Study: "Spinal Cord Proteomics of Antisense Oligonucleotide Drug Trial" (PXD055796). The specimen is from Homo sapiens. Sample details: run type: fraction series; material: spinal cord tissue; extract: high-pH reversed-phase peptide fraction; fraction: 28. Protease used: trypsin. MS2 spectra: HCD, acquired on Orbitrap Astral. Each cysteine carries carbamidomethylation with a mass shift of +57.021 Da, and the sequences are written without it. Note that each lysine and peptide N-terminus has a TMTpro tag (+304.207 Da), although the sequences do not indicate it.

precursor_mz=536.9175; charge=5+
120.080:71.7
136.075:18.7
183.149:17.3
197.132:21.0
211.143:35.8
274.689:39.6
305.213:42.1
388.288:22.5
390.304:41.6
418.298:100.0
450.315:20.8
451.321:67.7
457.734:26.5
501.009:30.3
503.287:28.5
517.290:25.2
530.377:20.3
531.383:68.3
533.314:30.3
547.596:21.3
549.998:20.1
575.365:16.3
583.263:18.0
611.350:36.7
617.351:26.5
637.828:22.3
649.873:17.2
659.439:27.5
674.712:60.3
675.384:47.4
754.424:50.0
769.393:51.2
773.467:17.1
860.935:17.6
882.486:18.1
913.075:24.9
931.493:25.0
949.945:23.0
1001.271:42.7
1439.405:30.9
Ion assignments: y(1) +K (451.321); y(2) +C (611.350); y(6) 2+ (517.290); y(12) 3+ (674.712); b(1) +I (418.298); b(2) +L (531.383); b(3) +Q (659.439); a(1) (390.304); precursor-H2O 5+ (533.314); tag ion (305.213)
Best hit: ILQINKDDVTALHCK
Confidence: 0.90
PTMs: only the fixed ones | Formula: C100[13C]21H205N25[15N]6O33S | Calculated mass: 2679.5563 Da | Mass error: -1.9 ppm | Matched intensity: 37% | Cleavages seen: 6 of 14 | Source protein: Signal recognition particle subunit SRP72 (SRP72, O76094) | Residues: 37-51 | Precursor neutral mass: 2679.551 Da | Residues whose order the peaks leave open: I4-V9, T10-H13